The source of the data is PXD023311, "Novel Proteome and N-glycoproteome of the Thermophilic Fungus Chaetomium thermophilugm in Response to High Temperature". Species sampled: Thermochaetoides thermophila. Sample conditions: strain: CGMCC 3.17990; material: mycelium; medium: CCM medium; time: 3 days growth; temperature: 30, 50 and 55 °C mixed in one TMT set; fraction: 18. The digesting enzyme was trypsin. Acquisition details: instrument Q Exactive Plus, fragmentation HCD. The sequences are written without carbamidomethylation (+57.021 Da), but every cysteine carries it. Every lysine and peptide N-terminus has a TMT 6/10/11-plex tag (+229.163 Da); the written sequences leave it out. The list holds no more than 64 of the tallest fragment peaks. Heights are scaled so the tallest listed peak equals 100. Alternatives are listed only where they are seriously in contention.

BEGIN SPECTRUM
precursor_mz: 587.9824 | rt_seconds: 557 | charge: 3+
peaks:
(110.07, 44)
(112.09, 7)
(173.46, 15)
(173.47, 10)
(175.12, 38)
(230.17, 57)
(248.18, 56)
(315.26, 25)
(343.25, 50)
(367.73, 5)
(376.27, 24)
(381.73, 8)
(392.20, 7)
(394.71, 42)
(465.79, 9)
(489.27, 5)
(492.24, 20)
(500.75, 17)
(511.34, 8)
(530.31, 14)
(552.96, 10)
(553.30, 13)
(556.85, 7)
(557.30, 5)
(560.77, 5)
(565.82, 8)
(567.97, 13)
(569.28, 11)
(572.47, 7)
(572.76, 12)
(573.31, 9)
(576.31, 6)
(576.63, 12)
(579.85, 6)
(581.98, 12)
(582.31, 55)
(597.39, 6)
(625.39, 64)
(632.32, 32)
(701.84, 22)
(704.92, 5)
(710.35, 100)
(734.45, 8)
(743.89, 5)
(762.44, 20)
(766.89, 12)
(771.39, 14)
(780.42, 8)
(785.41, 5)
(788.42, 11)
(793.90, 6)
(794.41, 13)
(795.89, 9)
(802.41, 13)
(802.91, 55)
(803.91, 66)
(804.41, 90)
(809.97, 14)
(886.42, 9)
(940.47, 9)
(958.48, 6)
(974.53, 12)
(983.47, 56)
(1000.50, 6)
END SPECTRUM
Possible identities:
#1 LPANHPDRPQMTR	confident
Modified residues: only the fixed ones; Formula: C72[13C]4H125N24[15N]O21S; Calculated monoisotopic mass: 1760.9307 Da; Mass error: -3.0 ppm; Intensity explained: 60%; Backbone bonds with an ion: 8 of 12; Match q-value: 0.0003; Protein: J domain-containing protein (CTHT_0059270, G0SD81); Residues: 42-54; Stretches of unproven order: P2-A3, P6-D7, P9-M11
Annotated peaks: {"H immonium": 110.07, "R-NH3 immonium": 112.09, "y1": 175.12, "tag ion": 230.17, "a1": 315.26, "b1": 343.25, "b5²⁺": 381.73, "y6²⁺": 394.71, "y8-NH3²⁺": 492.24, "y8²⁺": 500.75, "b3": 511.34, "b8-NH3²⁺": 557.30, "y9-NH3²⁺": 560.77, "b8²⁺": 565.82, "y9²⁺": 569.28, "precursor-H2O³⁺": 581.98, "precursor-NH3³⁺": 582.31, "a4": 597.39, "b4": 625.39, "y5": 632.32, "y12-NH3²⁺": 701.84, "y12²⁺": 710.35, "a5": 734.45, "b11²⁺": 743.89, "b5": 762.44, "y6-NH3": 771.39, "b12-H2O²⁺": 785.41, "y6": 788.42, "b12²⁺": 794.41, "y7-NH3": 886.42, "b7": 974.53, "y8-NH3": 983.47, "y8": 1000.50}